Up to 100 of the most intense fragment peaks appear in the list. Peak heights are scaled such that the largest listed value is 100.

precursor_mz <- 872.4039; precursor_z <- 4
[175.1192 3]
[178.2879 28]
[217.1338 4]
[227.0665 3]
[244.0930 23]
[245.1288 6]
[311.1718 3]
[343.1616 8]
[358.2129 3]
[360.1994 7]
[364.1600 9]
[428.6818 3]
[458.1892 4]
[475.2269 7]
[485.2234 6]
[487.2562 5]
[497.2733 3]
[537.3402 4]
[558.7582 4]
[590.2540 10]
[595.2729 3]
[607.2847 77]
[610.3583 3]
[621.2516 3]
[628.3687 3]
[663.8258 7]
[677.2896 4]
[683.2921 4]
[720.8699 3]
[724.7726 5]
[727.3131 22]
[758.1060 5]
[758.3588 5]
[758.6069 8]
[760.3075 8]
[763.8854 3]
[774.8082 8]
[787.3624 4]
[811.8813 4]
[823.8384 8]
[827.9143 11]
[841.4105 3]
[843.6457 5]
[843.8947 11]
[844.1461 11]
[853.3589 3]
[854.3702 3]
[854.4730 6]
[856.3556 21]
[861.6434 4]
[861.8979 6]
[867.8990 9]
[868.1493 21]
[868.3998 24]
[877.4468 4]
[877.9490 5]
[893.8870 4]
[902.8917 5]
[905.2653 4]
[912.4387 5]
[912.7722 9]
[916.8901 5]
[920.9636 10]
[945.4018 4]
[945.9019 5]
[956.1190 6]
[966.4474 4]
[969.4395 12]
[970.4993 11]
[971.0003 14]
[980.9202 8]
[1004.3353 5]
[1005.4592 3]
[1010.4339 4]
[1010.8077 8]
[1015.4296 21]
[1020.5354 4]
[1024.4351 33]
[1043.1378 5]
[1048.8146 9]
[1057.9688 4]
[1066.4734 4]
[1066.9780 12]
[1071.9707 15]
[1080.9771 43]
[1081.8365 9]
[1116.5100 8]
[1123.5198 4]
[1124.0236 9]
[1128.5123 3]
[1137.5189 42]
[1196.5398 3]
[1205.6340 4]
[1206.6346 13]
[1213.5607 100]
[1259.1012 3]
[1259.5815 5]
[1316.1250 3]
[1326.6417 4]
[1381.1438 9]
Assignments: y1 at 175.1192, y3 at 360.1994, y4 at 475.2269, y5 at 590.2540, y6 at 727.3131, y6(2+) at 364.1600, y7 at 856.3556, y7(2+) at 428.6818, y8 at 969.4395, y8(2+) at 485.2234, y9 at 1116.5100, y9(2+) at 558.7582, y10 at 1213.5607, y10(2+) at 607.2847, y11 at 1326.6417, y11(2+) at 663.8258, y13(2+) at 763.8854, y15(2+) at 827.9143, y16(2+) at 877.4468, y17(2+) at 920.9636, y18(2+) at 970.4993, y25(3+) at 912.4387, y26(3+) at 956.1190, y28(3+) at 1048.8146, y29(3+) at 1081.8365, y30(4+) at 843.6457, b2 at 244.0930, b3 at 343.1616, b4 at 458.1892, b5 at 621.2516, b7 at 905.2653, b8 at 1004.3353, y10-NH3 at 1196.5398, b2-NH3 at 227.0665, parent-H2O(4+) at 867.8990, parent-NH3(4+) at 868.1493, internal PF-CO at 217.1338, internal PF at 245.1288, internal IPF at 358.2129, internal PFLE at 487.2562, y30(4+) isotope at 843.8947, y30(4+) 2nd isotope at 844.1461, parent-NH3(4+) isotope at 868.3998, y16(2+) isotope at 877.9490, y25(3+) isotope at 912.7722, y18(2+) isotope at 971.0003
Candidate: DQVDYMDVSTQQVVSVGASLIPFLEHDDANR plus a calcium ion in place of two protons (+37.947 Da), site not determined
Chance of being right: 0.90
Also possible: none
Protein: DNA-directed RNA polymerase subunit beta (rpoB, P0A8V4) | Position in protein: 648-678 | Precursor neutral mass: 3485.586 Da

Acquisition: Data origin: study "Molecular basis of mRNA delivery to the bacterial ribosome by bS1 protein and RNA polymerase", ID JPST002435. Source organism: Escherichia coli. For digestion, trypsin was used. For these measurements the instrument was Orbitrap Fusion Lumos and fragmentation was done by HCD.